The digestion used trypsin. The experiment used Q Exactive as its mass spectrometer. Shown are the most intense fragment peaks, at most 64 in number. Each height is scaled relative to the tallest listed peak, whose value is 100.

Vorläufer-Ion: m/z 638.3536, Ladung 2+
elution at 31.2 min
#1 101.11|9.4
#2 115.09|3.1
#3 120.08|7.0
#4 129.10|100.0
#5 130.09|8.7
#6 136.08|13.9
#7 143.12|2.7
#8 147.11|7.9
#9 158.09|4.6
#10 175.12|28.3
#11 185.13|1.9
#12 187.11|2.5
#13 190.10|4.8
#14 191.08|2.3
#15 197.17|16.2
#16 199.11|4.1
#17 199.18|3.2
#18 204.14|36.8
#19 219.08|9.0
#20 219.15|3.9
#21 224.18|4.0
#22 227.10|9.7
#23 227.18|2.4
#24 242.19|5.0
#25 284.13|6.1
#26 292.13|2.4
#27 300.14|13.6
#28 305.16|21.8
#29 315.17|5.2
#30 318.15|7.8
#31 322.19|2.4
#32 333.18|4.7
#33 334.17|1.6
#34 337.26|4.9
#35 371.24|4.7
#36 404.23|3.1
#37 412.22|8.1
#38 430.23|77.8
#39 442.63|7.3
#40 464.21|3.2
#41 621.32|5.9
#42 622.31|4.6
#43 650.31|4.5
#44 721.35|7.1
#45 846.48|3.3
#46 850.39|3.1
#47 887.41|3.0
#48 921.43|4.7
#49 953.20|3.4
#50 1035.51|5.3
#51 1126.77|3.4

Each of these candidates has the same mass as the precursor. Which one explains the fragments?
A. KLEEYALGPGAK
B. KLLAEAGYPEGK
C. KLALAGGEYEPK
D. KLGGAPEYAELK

B, KLLAEAGYPEGK. How many b and y ions match? 2 for A, 10 for B, 3 for C and 2 for D.

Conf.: 99%
Assignments:
- 101.11: a1
- 129.10: y1-H2O
- 130.09: y1-NH3
- 136.08: Imm-Y
- 147.11: y1
- 185.13: int. LA
- 187.11: y2-NH3
- 199.11: int. PE-CO
- 199.18: int. LL-CO
- 204.14: y2
- 224.18: b2-H2O
- 227.10: int. PE
- 227.18: int. LL
- 242.19: b2
- 284.13: int. PEG
- 292.13: int. AGY
- 315.17: y3-H2O
- 333.18: y3
- 337.26: b3-H2O
- 412.22: y4-H2O
- 430.23: y4
- 650.31: y6
- 721.35: y7
- 846.48: b8
- 850.39: y8
- 921.43: y9